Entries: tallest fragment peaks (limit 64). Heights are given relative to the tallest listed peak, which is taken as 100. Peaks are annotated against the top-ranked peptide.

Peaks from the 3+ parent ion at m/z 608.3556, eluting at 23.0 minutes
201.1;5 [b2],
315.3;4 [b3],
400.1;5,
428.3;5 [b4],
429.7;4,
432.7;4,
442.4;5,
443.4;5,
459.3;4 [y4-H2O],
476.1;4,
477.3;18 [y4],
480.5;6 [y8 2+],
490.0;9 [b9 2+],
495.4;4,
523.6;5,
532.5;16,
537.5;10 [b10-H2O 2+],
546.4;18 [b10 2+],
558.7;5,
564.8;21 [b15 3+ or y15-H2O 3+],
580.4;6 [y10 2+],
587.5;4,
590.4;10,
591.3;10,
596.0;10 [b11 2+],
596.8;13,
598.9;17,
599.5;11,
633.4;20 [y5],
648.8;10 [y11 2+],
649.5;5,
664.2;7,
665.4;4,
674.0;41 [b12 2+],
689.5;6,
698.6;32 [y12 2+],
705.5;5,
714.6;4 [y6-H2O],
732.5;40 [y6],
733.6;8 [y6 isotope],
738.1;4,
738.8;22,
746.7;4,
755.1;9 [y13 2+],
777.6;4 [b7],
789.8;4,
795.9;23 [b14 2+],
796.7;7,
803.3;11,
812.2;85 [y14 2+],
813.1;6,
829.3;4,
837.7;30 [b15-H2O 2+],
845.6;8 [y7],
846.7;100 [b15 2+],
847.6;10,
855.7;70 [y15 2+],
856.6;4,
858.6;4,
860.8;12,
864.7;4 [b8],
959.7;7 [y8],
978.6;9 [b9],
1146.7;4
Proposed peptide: ISNIVHISNLVRPFTL (0.99)
Modified residues: none; Theoretical neutral mass: 1822.0465 Da; Mass error: -0.8 ppm; Intensity explained: 72%; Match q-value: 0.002; Precursor neutral mass: 1822.045 Da; Termini: one end was not made by the enzyme; Residues whose order the peaks leave open: P13-F14

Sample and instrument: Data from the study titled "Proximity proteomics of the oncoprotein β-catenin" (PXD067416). Biological source: Homo sapiens. The sample: strain: HEK293T; material: cells, streptavidin pull-down of biotinylated proteins; treatment: biotin; dose: 50 µM biotin; time: 18 h biotin labelling; medium: DMEM with 10% fetal bovine serum. Peptides were generated by digestion with trypsin. Fragment spectra were generated by CID and measured on LTQ Orbitrap Velos. Fragment masses are of low resolution, good to about 0.5 m/z.